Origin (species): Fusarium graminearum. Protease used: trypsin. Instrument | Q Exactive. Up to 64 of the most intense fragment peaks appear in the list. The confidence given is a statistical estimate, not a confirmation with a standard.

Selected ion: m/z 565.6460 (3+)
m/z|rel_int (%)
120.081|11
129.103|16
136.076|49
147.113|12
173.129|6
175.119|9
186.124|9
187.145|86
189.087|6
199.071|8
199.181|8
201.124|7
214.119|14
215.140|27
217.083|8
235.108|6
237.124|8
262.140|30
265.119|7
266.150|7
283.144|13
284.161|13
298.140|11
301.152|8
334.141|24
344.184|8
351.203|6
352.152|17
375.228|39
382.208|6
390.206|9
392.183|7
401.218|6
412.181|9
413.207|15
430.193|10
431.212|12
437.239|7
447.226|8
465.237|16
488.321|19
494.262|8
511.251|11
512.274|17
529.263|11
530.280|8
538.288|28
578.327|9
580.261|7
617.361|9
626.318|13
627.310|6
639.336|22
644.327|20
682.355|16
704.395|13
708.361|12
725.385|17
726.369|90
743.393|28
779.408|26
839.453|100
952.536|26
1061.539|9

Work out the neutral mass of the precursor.
It is 1693.916 Da, since (m/z − 1.00728) × 3 gives that value.

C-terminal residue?
Lysine, K.

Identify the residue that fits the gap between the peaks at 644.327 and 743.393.
The step is 99.066; valine (V) has residue mass 99.068 and matches it.

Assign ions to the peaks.
147.113: y1 +K
262.140: y2 +D
375.228: y3 +L
538.288: y4 +Y
639.336: y5 +T
726.369: y6 +S
839.453: y7 +I
952.536: y8 +I
215.140: b2 +TI
344.184: b3 +E
431.212: b4 +S
530.280: b5 +V
644.327: b6 +N
743.393: b7 +V
129.103: y1-H2O
708.361: y6-H2O
413.207: b4-H2O
512.274: b5-H2O
626.318: b6-H2O
725.385: b7-H2O
187.145: a2
173.129: int. IS-CO
186.124: int. VN-CO
189.087: int. ST
199.071: int. ES-H2O
201.124: int. IS
214.119: int. VN
217.083: int. ES
237.124: int. TY-CO
265.119: int. TY
301.152: int. SVN
334.141: int. STY-H2O
352.152: int. STY
392.183: int. YLD
430.193: int. ESVN
465.237: int. ISTY
136.076: Y immonium

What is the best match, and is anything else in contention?
TIESVNVIISTYLDK
Certainty: 99%
Next best: n/a

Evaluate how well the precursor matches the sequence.
From the calculated m/z, 565.6452, an error of +1.4 ppm follows.